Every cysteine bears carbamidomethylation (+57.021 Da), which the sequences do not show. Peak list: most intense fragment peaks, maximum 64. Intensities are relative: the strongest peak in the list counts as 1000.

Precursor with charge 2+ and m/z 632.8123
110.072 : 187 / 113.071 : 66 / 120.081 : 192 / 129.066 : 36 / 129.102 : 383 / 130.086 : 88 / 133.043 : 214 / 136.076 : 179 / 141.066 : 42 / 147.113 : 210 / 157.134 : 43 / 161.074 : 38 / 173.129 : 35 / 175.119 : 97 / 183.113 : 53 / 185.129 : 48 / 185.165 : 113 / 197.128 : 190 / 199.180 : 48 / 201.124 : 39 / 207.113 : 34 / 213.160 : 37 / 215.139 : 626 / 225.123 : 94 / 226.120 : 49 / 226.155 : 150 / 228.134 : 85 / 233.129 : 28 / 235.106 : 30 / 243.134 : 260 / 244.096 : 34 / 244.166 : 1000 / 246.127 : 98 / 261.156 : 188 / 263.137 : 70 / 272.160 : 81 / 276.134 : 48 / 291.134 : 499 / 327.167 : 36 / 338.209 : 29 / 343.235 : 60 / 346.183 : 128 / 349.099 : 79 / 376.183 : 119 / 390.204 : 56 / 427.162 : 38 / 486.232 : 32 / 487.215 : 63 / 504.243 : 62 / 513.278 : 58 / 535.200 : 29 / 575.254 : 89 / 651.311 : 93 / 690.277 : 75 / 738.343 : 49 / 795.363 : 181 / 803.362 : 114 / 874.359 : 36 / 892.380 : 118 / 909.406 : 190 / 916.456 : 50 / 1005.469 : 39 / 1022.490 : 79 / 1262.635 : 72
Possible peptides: {"ELLNGSFQDNK": 0.99}
Modified residues: none | Formula: C54H85N15O20 | Theoretical neutral mass: 1263.6095 Da | Precursor mass error: +0.4 ppm | Matched intensity: 40% | Backbone bonds with an ion: 9 of 10 | Stretches of unproven order: E1-L2
Explained peaks: y1 at 147.113; y2 at 261.156; y3 at 376.183; y4 at 504.243; y5 at 651.311; y6 at 738.343; y7 at 795.363; y8 at 909.406; y9 at 1022.490; b2 at 243.134; y1-H2O at 129.102; y1-NH3 at 130.086; y4-H2O at 486.232; y4-NH3 at 487.215; y8-NH3 at 892.380; y9-NH3 at 1005.469; b2-H2O at 225.123; b3-H2O at 338.209; a2 at 215.139; imm. F at 120.081

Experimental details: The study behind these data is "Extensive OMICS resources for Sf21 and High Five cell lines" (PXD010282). Organisms in this study: Spodoptera frugiperda and Trichoplusia ni. Sample details: strain: Sf21; material: cells; extract: tryptic peptides, high pH reversed-phase prefractionated; method: MaxQuant Andromeda peak list, HCD FTMS. The peptides result from digestion with trypsin. Fragments with a clear isotope pattern were recalculated as singly charged ions.